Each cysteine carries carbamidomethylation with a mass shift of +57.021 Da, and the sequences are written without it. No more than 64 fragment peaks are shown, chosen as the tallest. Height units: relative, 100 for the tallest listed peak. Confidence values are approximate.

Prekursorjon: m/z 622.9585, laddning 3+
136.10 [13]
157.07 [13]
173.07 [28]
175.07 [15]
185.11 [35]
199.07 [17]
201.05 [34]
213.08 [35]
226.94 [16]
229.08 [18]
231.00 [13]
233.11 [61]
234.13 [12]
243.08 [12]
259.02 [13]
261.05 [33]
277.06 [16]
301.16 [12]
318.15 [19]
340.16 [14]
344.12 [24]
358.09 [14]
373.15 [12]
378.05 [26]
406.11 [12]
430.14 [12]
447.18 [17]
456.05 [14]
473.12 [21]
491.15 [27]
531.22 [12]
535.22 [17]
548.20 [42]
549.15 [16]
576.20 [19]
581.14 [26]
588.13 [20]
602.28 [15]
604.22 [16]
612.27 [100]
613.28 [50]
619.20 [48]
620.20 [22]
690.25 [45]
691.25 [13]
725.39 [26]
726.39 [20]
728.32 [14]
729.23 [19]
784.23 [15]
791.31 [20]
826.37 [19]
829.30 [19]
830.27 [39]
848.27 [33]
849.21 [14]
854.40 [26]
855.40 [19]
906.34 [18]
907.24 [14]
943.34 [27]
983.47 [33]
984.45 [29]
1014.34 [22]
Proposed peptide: IFDDLEDIDTAATEGNK
Probability: 0.99
Modified residues: none
Molecular formula: C79H123N19O33
Calculated mass: 1865.8531 Da
Bonds covered: 10 of 16
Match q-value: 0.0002
Residues whose order the peaks leave open: I1-D4, E6-D7, G15-K17
Labelled peaks: 233.11 = a2; 619.20 = y6; 690.25 = y7; 548.20 = y5; 830.27 = b7-18; 261.05 = y2 or b2; 848.27 = b7; 943.34 = b8-18; 491.15 = b4; 620.20 = y6 isotope; 473.12 = b4-18; 791.31 = y8; 576.20 = a5; 318.15 = y3; 906.34 = y9; 447.18 = y4; 604.22 = b5; 549.15 = y5 isotope; 358.09 = b3-18; 849.21 = b7 isotope; 691.25 = y7 isotope; 243.08 = b2-18 or y2-18; 430.14 = y4-17

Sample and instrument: The origin of the sample is Trichodesmium erythraeum IMS101. The sample: strain: IMS101. The digest was prepared with trypsin. Acquisition instrument: Orbitrap Fusion. MS2 resolution: low (0.5 m/z tolerance).